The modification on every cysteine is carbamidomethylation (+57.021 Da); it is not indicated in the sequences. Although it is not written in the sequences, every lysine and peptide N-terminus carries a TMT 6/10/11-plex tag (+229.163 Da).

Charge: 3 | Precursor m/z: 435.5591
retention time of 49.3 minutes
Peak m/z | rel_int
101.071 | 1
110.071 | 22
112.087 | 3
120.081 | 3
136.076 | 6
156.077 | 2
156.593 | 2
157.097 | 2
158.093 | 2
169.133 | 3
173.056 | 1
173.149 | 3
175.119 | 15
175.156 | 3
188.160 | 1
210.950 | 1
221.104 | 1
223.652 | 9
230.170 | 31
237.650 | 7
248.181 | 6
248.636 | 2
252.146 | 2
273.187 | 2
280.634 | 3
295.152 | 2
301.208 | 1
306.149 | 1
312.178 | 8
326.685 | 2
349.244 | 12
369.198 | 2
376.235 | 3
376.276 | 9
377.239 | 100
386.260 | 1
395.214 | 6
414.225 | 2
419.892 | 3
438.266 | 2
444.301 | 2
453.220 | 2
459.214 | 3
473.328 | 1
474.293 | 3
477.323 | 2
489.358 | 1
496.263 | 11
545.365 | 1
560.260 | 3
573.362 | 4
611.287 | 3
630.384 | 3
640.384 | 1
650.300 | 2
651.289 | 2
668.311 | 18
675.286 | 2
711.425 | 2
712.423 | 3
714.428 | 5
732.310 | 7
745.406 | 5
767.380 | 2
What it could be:
1. FPVGDTM[+15.9949]HR - 0.99
Modified residues: oxidation on M7 | Elemental formula: C54[13C]4H90N15[15N]O16S | Matched intensity: 74% | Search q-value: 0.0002 | Source protein: Inter-alpha-trypsin inhibitor heavy chain 4 (ITIH4, A0A8C0M760) | Location: 697-705 | Observed mass: 1303.655 Da | Order not shown by the fragments: none
Annotation: 175.12 [y(1)] | 312.18 [y(2)] | 156.59 [y(2)^2] | 459.21 [y(3)] | 560.26 [y(4)] | 280.63 [y(4)^2] | 675.29 [y(5)] | 732.31 [y(6)] | 377.24 [b(1)] | 474.29 [b(2)] | 573.36 [b(3)] | 630.38 [b(4)] | 745.41 [b(5)] | 158.09 [y(1)-NH3] | 295.15 [y(2)-NH3] | 395.21 [y(3)-CH4SO] | 496.26 [y(4)-CH4SO] | 248.64 [y(4)-CH4SO^2] | 611.29 [y(5)-CH4SO] | 668.31 [y(6)-CH4SO] | 767.38 [y(7)-CH4SO] | 349.24 [a(1)] | 545.37 [a(3)] | 414.23 [p-CH4SO^3] | 157.10 [VG internal] | 173.06 [GD internal] | 110.07 [imm. H] | 112.09 [imm. R-NH3] | 120.08 [imm. F] | 230.17 [whole tag]

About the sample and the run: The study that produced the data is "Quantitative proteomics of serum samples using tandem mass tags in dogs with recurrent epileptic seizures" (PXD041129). Organism of origin: Canis lupus. Sample details: material: serum. Proteolytic enzyme: trypsin. Recorded on Q Exactive.